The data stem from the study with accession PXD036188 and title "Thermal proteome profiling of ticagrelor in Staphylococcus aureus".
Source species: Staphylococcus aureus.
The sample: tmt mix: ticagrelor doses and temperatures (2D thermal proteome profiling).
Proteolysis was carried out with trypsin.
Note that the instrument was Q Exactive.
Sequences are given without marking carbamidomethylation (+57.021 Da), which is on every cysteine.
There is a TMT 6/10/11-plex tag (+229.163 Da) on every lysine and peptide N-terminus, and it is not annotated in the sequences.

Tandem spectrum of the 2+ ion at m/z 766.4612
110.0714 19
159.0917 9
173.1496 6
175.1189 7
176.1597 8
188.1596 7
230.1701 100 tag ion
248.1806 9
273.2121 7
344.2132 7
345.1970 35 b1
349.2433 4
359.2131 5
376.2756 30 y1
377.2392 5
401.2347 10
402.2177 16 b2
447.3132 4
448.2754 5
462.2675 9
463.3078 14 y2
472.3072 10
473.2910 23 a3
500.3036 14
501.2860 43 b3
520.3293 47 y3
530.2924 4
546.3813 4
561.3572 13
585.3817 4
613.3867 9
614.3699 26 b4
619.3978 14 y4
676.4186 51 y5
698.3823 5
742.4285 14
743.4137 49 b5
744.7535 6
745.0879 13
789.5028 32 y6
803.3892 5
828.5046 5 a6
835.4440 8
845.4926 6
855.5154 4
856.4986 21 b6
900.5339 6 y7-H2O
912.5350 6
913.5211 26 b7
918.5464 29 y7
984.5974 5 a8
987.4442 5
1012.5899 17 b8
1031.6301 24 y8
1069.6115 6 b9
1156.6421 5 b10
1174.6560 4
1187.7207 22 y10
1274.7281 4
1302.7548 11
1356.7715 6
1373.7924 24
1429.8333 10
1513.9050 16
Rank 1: N[+0.9840]GVIELGVGSK
Confidence: 0.99
PTMs: deamidation on N1
Chemical formula: C62[13C]8H120N14[15N]2O21
Monoisotopic mass: 1530.9023 Da
Bonds covered: 10 of 10
Protein match: Large ribosomal subunit protein bL25 (rplY, Q99WA2)
Position in protein: 58-68
Taxon: Staphylococcus aureus
Observed mass: 1530.908 Da
Residues the ladder does not order: none